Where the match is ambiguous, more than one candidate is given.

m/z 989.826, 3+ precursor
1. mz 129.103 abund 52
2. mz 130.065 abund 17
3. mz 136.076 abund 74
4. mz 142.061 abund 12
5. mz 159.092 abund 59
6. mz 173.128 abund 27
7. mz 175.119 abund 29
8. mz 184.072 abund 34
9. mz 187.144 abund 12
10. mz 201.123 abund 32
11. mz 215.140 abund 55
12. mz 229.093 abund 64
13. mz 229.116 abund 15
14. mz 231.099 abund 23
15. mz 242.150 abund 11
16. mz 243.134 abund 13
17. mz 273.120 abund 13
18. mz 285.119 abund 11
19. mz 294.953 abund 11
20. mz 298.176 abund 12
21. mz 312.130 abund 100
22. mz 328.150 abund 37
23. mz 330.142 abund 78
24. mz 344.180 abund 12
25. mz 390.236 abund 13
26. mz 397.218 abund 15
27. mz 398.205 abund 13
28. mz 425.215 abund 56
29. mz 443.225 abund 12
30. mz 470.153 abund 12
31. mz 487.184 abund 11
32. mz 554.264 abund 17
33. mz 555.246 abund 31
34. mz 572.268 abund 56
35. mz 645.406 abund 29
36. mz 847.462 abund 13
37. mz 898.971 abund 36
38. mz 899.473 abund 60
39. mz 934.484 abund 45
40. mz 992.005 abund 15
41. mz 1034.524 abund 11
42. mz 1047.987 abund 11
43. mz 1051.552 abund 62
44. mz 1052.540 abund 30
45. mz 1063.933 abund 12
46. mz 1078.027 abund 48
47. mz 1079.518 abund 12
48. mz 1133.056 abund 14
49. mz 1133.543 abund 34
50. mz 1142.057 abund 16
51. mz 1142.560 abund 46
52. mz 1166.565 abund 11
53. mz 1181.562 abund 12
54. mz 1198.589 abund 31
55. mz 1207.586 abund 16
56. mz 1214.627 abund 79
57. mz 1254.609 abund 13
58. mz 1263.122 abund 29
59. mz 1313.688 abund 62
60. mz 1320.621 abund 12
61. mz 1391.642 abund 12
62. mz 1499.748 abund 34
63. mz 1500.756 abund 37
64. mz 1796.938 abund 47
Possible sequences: {"[Carbamidomethyl]-GNTIEIQGDDAPSLWVYGFSDRVGSVK": "65%", "something unlisted": "35%"}
Matched peaks: [(312.130, "b_3-H2O"), (1214.627, "y_11"), (330.142, "b_3"), (136.076, "Imm-Y"), (229.093, "b_2"), (1051.552, "y_10"), (1313.688, "y_12"), (899.473, "y_16++ M+1"), (159.092, "Imm-W"), (425.215, "b_4-H2O"), (572.268, "b_5"), (215.140, "int. TI"), (129.103, "y_1-H2O"), (1078.027, "y_20++"), (1796.938, "y_16"), (934.484, "y_17++"), (898.971, "y_16++"), (1133.543, "y_21-NH3++"), (201.123, "int. SL"), (555.246, "b_5-NH3"), (1198.589, "y_22++"), (1263.122, "y_23++"), (645.406, "y_6"), (173.128, "int. SL-CO"), (1142.057, "y_21++"), (992.005, "y_18++"), (1133.056, "y_21-H2O++"), (390.236, "y_4"), (847.462, "y_8"), (243.134, "int. IE"), (1254.609, "y_23-NH3++"), (187.144, "int. TI-CO"), (298.176, "int. PSL"), (443.225, "b_4"), (344.180, "int. TIE"), (1034.524, "y_10-NH3"), (242.150, "int. IQ")]

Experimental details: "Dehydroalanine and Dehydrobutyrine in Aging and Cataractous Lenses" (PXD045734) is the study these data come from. Species sampled: Homo sapiens. Sample details: material: lens fiber cells; extract: urea-insoluble fraction; lens region: inner nucleus. Proteins were proteolysed with trypsin. Fragmentation was carried out by HCD, with Q Exactive as the instrument.